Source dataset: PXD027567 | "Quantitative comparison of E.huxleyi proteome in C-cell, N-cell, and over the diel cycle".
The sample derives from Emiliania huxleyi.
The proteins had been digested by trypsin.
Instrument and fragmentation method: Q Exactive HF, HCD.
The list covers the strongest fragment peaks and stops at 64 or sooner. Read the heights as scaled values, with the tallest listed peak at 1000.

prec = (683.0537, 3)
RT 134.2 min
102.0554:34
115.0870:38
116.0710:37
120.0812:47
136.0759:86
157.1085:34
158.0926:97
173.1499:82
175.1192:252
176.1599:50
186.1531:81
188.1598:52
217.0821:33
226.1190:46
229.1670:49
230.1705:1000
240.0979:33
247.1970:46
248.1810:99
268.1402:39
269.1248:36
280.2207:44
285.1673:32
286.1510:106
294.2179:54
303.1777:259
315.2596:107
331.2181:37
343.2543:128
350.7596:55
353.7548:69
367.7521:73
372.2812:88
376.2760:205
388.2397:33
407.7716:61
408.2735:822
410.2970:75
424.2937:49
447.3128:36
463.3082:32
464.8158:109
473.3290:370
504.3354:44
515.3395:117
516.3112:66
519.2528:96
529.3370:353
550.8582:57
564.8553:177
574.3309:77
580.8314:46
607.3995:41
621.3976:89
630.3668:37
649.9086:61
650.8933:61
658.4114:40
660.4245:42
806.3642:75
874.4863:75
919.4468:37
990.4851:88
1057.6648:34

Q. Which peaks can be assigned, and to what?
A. 102.0554 imm E, 157.1085 y(1)-H2O, 158.0926 y(1)-NH3, 175.1192 y(1), 217.0821 int ES, 230.1705 cleaved tag, 285.1673 y(2)-H2O, 286.1510 y(2)-NH3, 303.1777 y(2), 315.2596 a(1), 343.2543 b(1), 350.7596 b(2)++, 408.2735 b(3)++, 464.8158 b(4)++, 519.2528 y(4), 529.3370 b(5)++, 564.8553 b(6)++, 621.3976 b(7)++, 649.9086 b(8)++, 806.3642 y(7), 919.4468 y(8), 990.4851 y(9), 1057.6648 b(5)

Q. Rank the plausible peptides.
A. (tmt)-IK(tmt)DLEALGTESEQR [very strong, 99%]

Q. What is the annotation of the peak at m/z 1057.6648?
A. Peak m/z 1057.6648 -> b(5): the first 5 residues (IKDLE), charge 1+.

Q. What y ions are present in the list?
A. y1, y2, y4, y7, y8 and y9.